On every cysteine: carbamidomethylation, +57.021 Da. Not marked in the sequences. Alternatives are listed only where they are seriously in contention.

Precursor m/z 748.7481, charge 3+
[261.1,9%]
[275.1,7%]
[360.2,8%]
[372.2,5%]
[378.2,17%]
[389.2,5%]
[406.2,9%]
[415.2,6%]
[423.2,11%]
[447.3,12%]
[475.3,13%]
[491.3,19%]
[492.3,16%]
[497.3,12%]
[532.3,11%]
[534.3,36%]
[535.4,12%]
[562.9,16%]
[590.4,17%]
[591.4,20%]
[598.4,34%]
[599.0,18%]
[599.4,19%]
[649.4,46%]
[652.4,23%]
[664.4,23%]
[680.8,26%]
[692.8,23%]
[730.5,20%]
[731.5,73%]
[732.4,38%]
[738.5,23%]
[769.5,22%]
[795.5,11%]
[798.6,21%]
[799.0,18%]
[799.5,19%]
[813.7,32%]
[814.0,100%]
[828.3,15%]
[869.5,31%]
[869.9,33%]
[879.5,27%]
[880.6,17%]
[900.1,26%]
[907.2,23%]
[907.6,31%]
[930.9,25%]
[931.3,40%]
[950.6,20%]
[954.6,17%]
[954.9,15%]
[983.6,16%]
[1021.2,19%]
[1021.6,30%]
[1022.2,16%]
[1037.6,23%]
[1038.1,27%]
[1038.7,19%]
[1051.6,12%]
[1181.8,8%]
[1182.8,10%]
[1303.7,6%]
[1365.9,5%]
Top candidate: GIPFLQIPTTLLAMVDSSVGGK
ID confidence: almost certain, 99%
Mods: none
Elemental formula: C102H170N24O30S
Intensity explained: 37%
Source protein: 3-dehydroquinate synthase (aroB, A0A1E7YJ52)
Taxon: Acidithiobacillus caldus
Order not fixed by the main ion series: G1-I2, P3-F4, L5-I7, P8-L11, M14-V15, G21-K22
Fragment ions:
y8-NH3	731.5
y7	649.4
y8-NH3 iso1	732.4
y6	534.3
y9	879.5
y20^2+	1037.6
y15^2+	738.5
b7	769.5
b15^2+	798.6
y8-H2O	730.5
y10	950.6
b11^2+	591.4
b20^2+	1021.2
y9 iso1	880.6
b19-H2O^2+	983.6
y6 iso1	535.4
b10-NH3	1051.6
y5	447.3
y11^2+	532.3
y3	261.1
b11	1181.8
y4	360.2
b4	415.2
b13	1365.9

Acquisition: Origin (species): Acidithiobacillus caldus. Conditions of this sample: material: planktonic cells. The proteins were cleaved with trypsin. The peptides were measured on LTQ Orbitrap Elite. Fragment tolerance: 0.5 m/z.